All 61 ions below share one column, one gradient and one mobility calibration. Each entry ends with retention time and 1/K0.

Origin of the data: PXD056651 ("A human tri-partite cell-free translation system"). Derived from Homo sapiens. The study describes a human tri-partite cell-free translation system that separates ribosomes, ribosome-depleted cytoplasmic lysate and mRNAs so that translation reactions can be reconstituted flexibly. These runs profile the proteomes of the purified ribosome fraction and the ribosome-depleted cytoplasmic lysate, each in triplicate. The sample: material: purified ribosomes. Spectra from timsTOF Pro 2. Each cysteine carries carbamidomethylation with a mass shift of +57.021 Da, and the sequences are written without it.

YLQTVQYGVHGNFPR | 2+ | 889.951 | 54.2 min | 1.150
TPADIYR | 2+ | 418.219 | 24.8 min | 0.781
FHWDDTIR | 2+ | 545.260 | 49.0 min | 0.887
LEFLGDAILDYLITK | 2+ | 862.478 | 105.5 min | 1.083
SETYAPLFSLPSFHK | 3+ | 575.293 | 88.7 min | 0.865
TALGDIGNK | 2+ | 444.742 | 28.5 min | 0.770
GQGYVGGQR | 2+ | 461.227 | 10.9 min | 0.790
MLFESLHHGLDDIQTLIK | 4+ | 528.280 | 94.0 min | 0.814
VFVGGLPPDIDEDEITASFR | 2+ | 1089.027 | 101.3 min | 1.197
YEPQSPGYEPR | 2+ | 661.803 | 29.7 min | 0.933
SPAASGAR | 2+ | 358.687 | 6.5 min | 0.692
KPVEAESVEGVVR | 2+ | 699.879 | 34.5 min | 0.961
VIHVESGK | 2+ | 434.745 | 10.6 min | 0.797
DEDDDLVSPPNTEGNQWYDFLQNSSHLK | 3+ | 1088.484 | 99.2 min | 1.082
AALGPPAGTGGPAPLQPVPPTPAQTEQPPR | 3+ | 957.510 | 76.2 min | 1.038
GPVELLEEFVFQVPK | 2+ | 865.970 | 105.7 min | 1.134
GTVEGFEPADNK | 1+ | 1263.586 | 33.7 min | 1.534
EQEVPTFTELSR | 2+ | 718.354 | 65.5 min | 0.964
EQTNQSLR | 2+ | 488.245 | 9.7 min | 0.836
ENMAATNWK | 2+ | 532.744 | 30.7 min | 0.851
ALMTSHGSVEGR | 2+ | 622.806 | 18.1 min | 0.930
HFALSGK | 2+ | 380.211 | 17.6 min | 0.770
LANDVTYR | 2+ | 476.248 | 23.5 min | 0.803
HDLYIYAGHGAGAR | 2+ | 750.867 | 30.9 min | 1.021
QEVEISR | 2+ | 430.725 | 19.2 min | 0.801
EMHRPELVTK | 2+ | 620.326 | 20.1 min | 0.915
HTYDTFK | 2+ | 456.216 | 16.0 min | 0.822
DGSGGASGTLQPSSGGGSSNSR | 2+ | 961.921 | 18.3 min | 1.071
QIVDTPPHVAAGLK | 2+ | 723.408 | 48.9 min | 1.007
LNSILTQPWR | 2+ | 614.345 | 72.0 min | 0.920
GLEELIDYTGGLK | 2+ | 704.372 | 91.4 min | 1.008
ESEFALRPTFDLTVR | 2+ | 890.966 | 82.3 min | 1.111
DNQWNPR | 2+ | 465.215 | 21.3 min | 0.798
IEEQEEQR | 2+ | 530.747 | 9.4 min | 0.834
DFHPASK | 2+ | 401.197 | 10.3 min | 0.748
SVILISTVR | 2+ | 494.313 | 62.8 min | 0.836
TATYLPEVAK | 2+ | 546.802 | 50.0 min | 0.847
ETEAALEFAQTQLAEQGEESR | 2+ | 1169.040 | 74.9 min | 1.221
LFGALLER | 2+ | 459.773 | 72.0 min | 0.800
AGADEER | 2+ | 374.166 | 3.0 min | 0.709
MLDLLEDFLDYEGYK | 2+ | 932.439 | 105.3 min | 1.116
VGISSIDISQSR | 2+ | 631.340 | 56.7 min | 0.927
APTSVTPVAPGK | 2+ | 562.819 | 31.7 min | 0.860
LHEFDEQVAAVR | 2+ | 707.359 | 43.4 min | 0.976
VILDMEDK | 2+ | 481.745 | 46.2 min | 0.802
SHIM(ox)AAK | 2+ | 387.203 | 6.3 min | 0.735
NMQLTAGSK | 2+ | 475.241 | 20.7 min | 0.789
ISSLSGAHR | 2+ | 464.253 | 11.6 min | 0.809
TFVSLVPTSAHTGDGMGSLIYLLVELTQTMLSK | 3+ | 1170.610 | 107.0 min | 1.187
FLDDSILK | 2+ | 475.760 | 68.6 min | 0.814
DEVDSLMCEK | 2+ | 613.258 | 48.8 min | 0.911
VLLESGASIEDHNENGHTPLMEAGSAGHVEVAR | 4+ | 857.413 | 59.7 min | 1.069
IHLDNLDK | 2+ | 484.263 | 29.5 min | 0.800
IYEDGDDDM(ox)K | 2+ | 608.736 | 13.6 min | 0.878
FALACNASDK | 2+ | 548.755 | 34.1 min | 0.871
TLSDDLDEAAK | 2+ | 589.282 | 40.8 min | 0.916
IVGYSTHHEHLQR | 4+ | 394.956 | 14.2 min | 0.704
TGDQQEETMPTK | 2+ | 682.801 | 17.0 min | 0.929
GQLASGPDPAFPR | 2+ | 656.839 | 56.1 min | 0.942
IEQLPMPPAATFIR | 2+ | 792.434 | 93.3 min | 1.020
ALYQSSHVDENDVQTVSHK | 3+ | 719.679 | 30.8 min | 0.954